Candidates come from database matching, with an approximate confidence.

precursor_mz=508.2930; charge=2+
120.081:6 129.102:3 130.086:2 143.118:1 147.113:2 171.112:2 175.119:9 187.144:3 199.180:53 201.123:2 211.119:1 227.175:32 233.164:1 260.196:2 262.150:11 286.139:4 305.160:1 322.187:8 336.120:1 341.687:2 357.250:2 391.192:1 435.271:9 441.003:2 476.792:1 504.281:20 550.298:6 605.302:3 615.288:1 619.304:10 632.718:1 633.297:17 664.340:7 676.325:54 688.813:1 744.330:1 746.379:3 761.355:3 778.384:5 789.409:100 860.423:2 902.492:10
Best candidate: LLLGDLESR
Conf.: 99%
Lower-ranked matches: none in contention
PTMs: none
Chemical formula: C44H78N12O15
Mass error: +0.5 ppm
Order taken from the database: none
Peak annotations:
120.081 6 n/a
129.102 3 n/a
130.086 2 n/a
143.118 1 int LG-CO
147.113 2 n/a
171.112 2 int LG
175.119 9 y1
187.144 3 n/a
199.180 53 a2
201.123 2 n/a
211.119 1 n/a
227.175 32 b2
233.164 1 n/a
260.196 2 n/a
262.150 11 y2
286.139 4 int LGD
305.160 1 n/a
322.187 8 n/a
336.120 1 n/a
341.687 2 n/a
357.250 2 n/a
391.192 1 y3
435.271 9 n/a
441.003 2 n/a
476.792 1 n/a
504.281 20 y4
550.298 6 n/a
605.302 3 n/a
615.288 1 n/a
619.304 10 y5
632.718 1 n/a
633.297 17 n/a
664.340 7 n/a
676.325 54 y6
688.813 1 n/a
744.330 1 n/a
746.379 3 n/a
761.355 3 n/a
778.384 5 n/a
789.409 100 y7
860.423 2 n/a
902.492 10 y8

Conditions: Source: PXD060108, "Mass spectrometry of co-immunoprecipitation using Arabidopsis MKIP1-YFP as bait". Species sampled: Arabidopsis thaliana. Protein cleavage by trypsin. The instrument in this experiment was Q Exactive. Processing: isotope clusters collapsed and converted to charge 1; other peaks left as measured.